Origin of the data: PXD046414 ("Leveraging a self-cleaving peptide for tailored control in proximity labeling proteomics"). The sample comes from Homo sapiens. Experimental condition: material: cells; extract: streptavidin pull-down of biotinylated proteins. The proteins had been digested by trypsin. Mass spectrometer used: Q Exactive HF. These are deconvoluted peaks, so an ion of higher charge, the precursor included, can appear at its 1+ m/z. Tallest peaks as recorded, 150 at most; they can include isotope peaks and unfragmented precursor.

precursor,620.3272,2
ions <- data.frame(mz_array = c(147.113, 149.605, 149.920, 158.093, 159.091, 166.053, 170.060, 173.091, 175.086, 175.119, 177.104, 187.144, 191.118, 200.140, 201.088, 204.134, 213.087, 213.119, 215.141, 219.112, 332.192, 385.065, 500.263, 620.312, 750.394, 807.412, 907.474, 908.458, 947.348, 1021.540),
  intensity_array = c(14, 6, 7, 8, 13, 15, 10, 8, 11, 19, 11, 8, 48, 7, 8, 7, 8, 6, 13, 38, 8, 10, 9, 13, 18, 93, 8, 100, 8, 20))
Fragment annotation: {"175.119": "y1", "750.394": "y8", "807.412": "y9", "908.458": "y10", "1021.540": "y11", "219.112": "b2", "332.192": "b3", "158.093": "y1-17", "191.118": "a2", "187.144": "int(IT-28)", "215.141": "int(IT)"}
Match: AFITGGGSGIGFR
Confidence: 90%
Modifications: none
Precursor mass error: -0.7 ppm
Explained intensity: 67%
Protein match: Peroxisomal 2,4-dienoyl-CoA reductase [(3E)-enoyl-CoA-producing] (DECR2, Q9NUI1)
Residues: 31-43
Precursor neutral mass: 1238.640 Da
Termini: one end was not made by the enzyme